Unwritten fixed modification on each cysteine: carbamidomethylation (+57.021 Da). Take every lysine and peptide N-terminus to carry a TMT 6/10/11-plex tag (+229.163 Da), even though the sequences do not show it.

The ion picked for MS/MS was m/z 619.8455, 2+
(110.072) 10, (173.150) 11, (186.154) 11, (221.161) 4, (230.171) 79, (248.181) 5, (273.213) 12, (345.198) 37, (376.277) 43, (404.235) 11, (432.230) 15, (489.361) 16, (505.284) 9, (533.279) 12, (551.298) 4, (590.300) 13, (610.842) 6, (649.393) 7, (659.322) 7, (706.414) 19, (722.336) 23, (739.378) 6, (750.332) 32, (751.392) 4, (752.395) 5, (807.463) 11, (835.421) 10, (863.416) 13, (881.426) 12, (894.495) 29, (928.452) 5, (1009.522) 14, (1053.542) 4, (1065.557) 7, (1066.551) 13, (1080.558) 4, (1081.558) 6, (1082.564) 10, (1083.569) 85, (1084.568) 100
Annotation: 376.28 (y_1), 489.36 (y_2), 649.39 (y_3), 706.41 (y_4), 807.46 (y_5), 404.24 (y_5^2+), 894.50 (y_6), 345.20 (b_1), 432.23 (b_2), 533.28 (b_3), 590.30 (b_4), 750.33 (b_5), 863.42 (b_6), 505.28 (a_3), 722.34 (a_5), 835.42 (a_6), 610.84 (p-H2O^2+), 230.17 (intact tag)
Peptide: N(deam)STGCLK 0.99
Elemental formula: C46[13C]8H93N11[15N]2O17S
Mass error: +1.8 ppm
Backbone bonds with an ion: 6 of 6
Species: Mus musculus
Measured neutral mass: 1237.676 Da
Residues the ladder does not order: none

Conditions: Organism(s): Mus musculus. Conditions of this sample: strain: C57BL/6J; material: pancreatic islets.